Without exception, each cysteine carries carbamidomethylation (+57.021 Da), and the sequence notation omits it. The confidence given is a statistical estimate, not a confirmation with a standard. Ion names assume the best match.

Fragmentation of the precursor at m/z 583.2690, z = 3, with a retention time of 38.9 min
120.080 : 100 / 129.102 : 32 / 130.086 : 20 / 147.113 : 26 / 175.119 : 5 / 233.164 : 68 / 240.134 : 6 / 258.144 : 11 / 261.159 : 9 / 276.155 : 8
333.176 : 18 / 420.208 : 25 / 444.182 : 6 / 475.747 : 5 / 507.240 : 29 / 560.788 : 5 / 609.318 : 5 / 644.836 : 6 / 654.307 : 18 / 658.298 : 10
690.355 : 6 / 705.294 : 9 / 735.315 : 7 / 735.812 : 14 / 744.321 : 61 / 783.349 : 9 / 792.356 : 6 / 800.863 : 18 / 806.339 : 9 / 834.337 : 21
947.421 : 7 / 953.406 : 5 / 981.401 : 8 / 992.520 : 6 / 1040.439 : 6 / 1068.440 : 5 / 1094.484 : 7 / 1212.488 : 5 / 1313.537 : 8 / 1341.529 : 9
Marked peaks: {"120.080": "F immonium", "233.164": "a2", "744.321": "y13++", "129.102": "y1-H2O", "507.240": "y5", "147.113": "y1", "420.208": "y4", "130.086": "y1-NH3", "333.176": "y3", "654.307": "y6", "800.863": "y14++", "735.812": "y13-NH3++", "258.144": "y2-H2O", "658.298": "y11++", "261.159": "b2", "783.349": "y7", "276.155": "y2", "1094.484": "b9", "735.315": "y13-H2O++", "444.182": "GDRD internal"}
Possible identities: {"FLGDRDFNQ(deam)FSSGEK": "90%", "FLGDRDFN(deam)QFSSGEK": "5%"}
These differ only in where the modification sits.
Mods: deamidation on Q9
Calculated mass: 1746.7849 Da
Error: +0.1 ppm
Share of listed intensity explained: 78%
Backbone bonds with an ion: 10 of 14
From protein: Alpha-fetoprotein (AFP, P02771)
Protein positions: 333-347
Species: Homo sapiens
Precursor neutral mass: 1746.785 Da
Order not shown by the fragments: G3-D4, R5-N8

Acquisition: Organism: Homo sapiens. Conditions of this sample: clinical group: histologically normal; time: fetal; material: heart; extract: basic reversed-phase peptide fractionation; method: basic reversed-phase fractionation, LTQ Orbitrap Elite; fraction: 02. Proteolysis was carried out with trypsin. The data were collected using HCD fragmentation.